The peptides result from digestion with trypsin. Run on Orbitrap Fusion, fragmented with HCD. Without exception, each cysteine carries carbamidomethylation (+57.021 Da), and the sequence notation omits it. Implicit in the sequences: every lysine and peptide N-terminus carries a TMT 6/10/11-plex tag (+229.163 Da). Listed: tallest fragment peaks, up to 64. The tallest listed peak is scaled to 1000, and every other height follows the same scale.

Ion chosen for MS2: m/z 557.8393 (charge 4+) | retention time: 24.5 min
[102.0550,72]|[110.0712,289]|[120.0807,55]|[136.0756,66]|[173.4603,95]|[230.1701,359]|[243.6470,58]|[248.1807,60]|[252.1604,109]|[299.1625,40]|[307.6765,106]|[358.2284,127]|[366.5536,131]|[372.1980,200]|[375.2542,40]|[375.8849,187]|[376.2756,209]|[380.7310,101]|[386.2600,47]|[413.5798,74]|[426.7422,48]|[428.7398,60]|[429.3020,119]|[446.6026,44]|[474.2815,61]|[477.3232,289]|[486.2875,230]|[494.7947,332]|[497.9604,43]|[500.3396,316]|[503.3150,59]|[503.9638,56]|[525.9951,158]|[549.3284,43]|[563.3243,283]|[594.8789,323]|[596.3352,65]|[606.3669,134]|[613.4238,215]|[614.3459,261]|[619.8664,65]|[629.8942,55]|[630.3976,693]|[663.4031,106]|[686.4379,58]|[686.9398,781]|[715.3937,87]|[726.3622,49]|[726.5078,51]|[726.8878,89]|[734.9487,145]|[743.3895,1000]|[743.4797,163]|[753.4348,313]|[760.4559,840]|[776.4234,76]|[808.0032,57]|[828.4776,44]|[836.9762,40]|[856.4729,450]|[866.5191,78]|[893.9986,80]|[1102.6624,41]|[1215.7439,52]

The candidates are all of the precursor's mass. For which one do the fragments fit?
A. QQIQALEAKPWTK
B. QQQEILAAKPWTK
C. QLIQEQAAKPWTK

The peptide is QQQEILAAKPWTK (B). How many b and y ions match? 9 for A, 16 for B and 9 for C.

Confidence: 99%
Peak labels:
376.2756	y1
477.3232	y2
663.4031	y3
760.4559	y4
380.7310	y4++
594.8789	y6++
630.3976	y7++
686.9398	y8++
743.4797	y9++
808.0032	y10++
358.2284	b1
486.2875	b2
614.3459	b3
743.3895	b4
856.4729	b5
734.9487	b9++
596.3352	b3-H2O
726.3622	b4-NH3
715.3937	a4
828.4776	a5
429.3020	internal-AK
500.3396	internal-AAK
613.4238	internal-LAAK
102.0550	immonium E
230.1701	whole tag